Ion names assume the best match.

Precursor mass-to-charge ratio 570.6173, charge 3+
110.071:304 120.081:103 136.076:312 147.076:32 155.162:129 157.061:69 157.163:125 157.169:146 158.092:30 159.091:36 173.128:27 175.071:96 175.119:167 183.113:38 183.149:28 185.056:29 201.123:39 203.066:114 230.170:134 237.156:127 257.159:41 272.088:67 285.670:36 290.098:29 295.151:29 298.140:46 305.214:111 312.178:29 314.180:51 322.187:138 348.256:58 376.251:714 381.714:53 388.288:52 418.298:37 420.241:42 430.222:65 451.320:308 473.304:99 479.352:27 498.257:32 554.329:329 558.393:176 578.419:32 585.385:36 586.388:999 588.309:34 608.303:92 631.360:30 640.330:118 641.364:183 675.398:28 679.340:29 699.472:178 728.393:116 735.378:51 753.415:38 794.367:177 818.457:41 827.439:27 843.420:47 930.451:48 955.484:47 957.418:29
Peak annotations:
ion	m/z
imm. H	110.071
imm. Y	136.076
y1-17	158.092
imm. W	159.091
y1	175.119
y2-17	295.151
whole tag	305.214
y2	312.178
y3	498.257
b3	608.303
y5	640.330
b4	679.340
y6	753.415
b5	794.367
Candidate peptides:
- [+304.2071]-MGDADYLAAWHR (prob. 0.99)
Mass error: -0.9 ppm
Share of listed intensity explained: 21%
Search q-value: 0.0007
From protein: Protein deacetylase HDAC6 (HDAC6, Q9UBN7)
Observed mass: 1708.830 Da
Residues whose order the peaks leave open: M1-D3

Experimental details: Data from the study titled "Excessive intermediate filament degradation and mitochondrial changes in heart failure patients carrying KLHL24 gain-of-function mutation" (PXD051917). Species sampled: Homo sapiens. Digestion enzyme: trypsin. Fragmentation was carried out by HCD, with Orbitrap Exploris 480 as the instrument.